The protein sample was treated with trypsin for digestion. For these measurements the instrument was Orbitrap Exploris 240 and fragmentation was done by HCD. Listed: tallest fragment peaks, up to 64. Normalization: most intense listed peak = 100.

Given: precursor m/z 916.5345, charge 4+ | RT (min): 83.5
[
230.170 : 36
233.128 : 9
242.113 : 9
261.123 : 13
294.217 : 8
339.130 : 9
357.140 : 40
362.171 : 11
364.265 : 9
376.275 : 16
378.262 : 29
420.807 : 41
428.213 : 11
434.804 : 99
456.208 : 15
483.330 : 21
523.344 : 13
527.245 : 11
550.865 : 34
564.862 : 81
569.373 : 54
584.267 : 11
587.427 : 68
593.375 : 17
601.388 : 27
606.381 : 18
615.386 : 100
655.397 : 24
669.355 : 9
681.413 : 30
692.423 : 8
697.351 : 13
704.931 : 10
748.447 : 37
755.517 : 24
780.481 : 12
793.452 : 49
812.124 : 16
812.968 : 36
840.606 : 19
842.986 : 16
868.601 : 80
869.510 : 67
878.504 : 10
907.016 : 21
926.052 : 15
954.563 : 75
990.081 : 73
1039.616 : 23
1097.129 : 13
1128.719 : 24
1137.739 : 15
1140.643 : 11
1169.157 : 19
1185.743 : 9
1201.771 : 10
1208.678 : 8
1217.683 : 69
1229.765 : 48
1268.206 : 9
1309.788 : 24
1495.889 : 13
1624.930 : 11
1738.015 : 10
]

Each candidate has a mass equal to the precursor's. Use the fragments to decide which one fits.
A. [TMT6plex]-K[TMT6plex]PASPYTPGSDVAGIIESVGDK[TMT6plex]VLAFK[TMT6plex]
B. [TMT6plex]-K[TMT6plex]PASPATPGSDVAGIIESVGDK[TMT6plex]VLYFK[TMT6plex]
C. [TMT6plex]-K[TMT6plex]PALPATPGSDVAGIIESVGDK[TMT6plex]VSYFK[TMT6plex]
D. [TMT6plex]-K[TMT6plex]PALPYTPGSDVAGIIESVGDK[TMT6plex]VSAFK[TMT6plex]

Which one? D, [TMT6plex]-K[TMT6plex]PALPYTPGSDVAGIIESVGDK[TMT6plex]VSAFK[TMT6plex].

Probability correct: 99%
Matched peaks:
- intact tag, 230.17
- PY-CO internal, 233.13
- PGS internal, 242.11
- PY internal, 261.12
- b1++, 294.22
- PGSD internal, 357.14
- PYT internal, 362.17
- y1, 376.28
- b3++, 378.26
- b4++, 434.80
- PGSDV internal, 456.21
- b5++, 483.33
- y2, 523.34
- PGSDVA internal, 527.25
- b6++, 564.86
- y6++, 569.37
- b1, 587.43
- b7-H2O++, 606.38
- b7++, 615.39
- y8++, 655.40
- y4, 681.41
- b9++, 692.42
- y9++, 704.93
- y10++, 748.45
- b3, 755.52
- y5, 780.48
- b11++, 793.45
- y20+++, 812.12
- y11++, 812.97
- a4, 840.61
- b12++, 842.99
- b4, 868.60
- y12++, 869.51
- b13++, 878.50
- b14++, 907.02
- y13++, 926.05
- y14++, 954.56
- y15++, 990.08
- y16++, 1039.62
- y17++, 1097.13
- b6, 1128.72
- y6, 1137.74
- y18++, 1140.64
- y19++, 1169.16
- a7, 1201.77
- y20-H2O++, 1208.68
- y20++, 1217.68
- b7, 1229.77
- y21++, 1268.21
- y8, 1309.79
- y10, 1495.89
- y11, 1624.93
- y12, 1738.02